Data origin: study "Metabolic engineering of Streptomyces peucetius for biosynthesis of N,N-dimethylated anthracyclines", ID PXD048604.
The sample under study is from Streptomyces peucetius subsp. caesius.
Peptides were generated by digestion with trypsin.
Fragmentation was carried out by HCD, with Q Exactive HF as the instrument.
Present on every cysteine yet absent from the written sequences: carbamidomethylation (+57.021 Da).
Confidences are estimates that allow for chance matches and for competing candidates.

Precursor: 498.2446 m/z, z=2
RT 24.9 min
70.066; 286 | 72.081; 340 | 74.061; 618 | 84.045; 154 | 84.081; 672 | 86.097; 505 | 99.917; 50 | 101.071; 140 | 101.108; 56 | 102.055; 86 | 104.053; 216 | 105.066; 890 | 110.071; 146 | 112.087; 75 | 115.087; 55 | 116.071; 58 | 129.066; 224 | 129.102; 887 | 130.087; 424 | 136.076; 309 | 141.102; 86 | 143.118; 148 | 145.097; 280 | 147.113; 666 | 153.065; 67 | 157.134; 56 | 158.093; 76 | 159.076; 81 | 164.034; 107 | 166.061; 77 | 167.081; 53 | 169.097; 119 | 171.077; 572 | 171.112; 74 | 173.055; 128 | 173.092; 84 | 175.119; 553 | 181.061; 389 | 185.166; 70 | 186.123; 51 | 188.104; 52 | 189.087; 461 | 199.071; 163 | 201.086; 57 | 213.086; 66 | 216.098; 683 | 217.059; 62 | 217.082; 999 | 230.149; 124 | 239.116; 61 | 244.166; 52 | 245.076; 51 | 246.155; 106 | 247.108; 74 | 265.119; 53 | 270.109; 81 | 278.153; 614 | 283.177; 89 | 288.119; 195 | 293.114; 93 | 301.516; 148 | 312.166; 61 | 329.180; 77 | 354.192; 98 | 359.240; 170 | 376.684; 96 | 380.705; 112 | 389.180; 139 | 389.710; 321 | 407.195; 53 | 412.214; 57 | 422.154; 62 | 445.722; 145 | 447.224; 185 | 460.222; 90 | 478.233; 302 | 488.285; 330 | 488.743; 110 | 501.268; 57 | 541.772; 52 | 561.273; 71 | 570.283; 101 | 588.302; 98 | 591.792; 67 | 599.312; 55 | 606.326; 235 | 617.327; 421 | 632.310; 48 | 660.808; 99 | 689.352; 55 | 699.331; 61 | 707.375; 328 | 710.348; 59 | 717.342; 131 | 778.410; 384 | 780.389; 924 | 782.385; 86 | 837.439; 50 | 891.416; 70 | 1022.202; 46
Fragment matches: 84.045 (immonium E-H2O), 86.097 (immonium L/I), 101.071 (immonium Q), 102.055 (immonium E), 112.087 (immonium R-NH3), 136.076 (immonium Y), 158.093 (y1-NH3), 175.119 (y1), 188.104 (a2), 199.071 (b2-NH3), 216.098 (b2), 246.155 (y2), 359.240 (y3), 422.154 (YEE internal), 445.722 (y7-H2O²⁺), 488.285 (y4), 599.312 (y5-H2O), 617.327 (y5), 780.389 (y6), 891.416 (y7-NH3)
Candidate sequences:
1. SQYEELAR, 99%
Modified residues: none
Chemical formula: C42H66N12O16
Calculated monoisotopic mass: 994.4720 Da
Precursor error: +2.7 ppm
Matched intensity: 25%
Bonds covered: 6 of 7
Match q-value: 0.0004
From protein: MarR family winged helix-turn-helix transcriptional regulator (OGH68_17745, A0ABY6IBA8)
Location: 5-12
Organism: Streptomyces peucetius
Order not fixed by the main ion series: S1-Q2